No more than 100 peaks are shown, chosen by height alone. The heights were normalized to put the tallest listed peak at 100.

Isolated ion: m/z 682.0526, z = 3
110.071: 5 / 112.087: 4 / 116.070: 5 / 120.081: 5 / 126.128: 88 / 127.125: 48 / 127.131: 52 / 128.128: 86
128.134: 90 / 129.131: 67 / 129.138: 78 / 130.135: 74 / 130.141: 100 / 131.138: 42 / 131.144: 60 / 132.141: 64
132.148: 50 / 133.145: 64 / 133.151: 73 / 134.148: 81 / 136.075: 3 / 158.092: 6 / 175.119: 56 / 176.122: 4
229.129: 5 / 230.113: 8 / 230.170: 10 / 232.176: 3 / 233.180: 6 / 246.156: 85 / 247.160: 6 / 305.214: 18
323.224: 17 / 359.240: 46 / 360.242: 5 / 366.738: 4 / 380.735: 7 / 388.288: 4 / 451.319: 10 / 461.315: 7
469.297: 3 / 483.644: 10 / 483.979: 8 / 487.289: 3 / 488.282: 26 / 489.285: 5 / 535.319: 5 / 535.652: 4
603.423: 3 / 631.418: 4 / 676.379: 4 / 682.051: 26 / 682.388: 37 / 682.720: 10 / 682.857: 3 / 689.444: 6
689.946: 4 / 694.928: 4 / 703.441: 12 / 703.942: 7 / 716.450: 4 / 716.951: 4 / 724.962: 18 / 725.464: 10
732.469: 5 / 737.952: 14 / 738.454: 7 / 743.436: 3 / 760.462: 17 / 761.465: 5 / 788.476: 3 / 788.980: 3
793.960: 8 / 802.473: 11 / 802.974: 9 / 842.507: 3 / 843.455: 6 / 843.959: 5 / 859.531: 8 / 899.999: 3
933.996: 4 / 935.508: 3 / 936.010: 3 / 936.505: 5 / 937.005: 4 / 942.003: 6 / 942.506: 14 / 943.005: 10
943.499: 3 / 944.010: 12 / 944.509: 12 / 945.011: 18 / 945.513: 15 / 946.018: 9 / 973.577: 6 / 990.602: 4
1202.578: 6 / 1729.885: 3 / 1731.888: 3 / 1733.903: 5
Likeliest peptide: (+304.21)-RGLEVNK(+304.21)C(+47.98)EIAR
Match confidence: fairly confident
Modifications: a TMTpro tag on the N-terminus, a TMTpro tag on K7 and trioxidation on C8
Elemental formula: C73[13C]14H152N22[15N]4O27S
Monoisotopic mass: 2043.1392 Da
Precursor mass error: -1.6 ppm
Intensity explained: 82%
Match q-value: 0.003
Precursor neutral mass: 2043.136 Da
Order taken from the database: G2-L3
Marked peaks: 112.09 [immonium R-NH3] | 126.13 [reporter ion] | 127.13 [reporter ion] | 127.13 [reporter ion] | 128.13 [reporter ion] | 128.13 [reporter ion] | 129.13 [reporter ion] | 129.14 [reporter ion] | 130.14 [reporter ion] | 130.14 [reporter ion] | 131.14 [reporter ion] | 131.14 [reporter ion] | 132.14 [reporter ion] | 132.15 [reporter ion] | 133.15 [reporter ion] | 133.15 [reporter ion] | 134.15 [reporter ion] | 158.09 [y1-NH3] | 175.12 [y1] | 176.12 [y1 iso1] | 229.13 [y2-NH3] | 246.16 [y2] | 247.16 [y2 iso1] | 305.21 [tag ion] | 359.24 [y3] | 360.24 [y3 iso1] | 380.74 [b4(2+)] | 461.32 [b1] | 487.29 [b6(2+)] | 488.28 [y4] | 489.29 [y4 iso1] | 603.42 [a3] | 631.42 [b3] | 676.38 [p-NH3(3+)] | 682.05 [p(3+)] | 682.39 [p(3+) iso1] | 682.72 [p(3+) iso2] | 694.93 [b7-NH3(2+)] | 703.44 [b7(2+)] | 703.94 [b7(2+) iso1] | 732.47 [a4] | 743.44 [b4-NH3] | 760.46 [b4] | 761.47 [b4 iso1] | 842.51 [b5-NH3] | 843.46 [b9(2+)] | 843.96 [b9(2+) iso1] | 859.53 [b5] | 900.00 [b10(2+)] | 973.58 [b6]

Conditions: Taxonomy: Homo sapiens. The protease here was trypsin. Fragmentation by HCD; spectra measured on Orbitrap Exploris 480.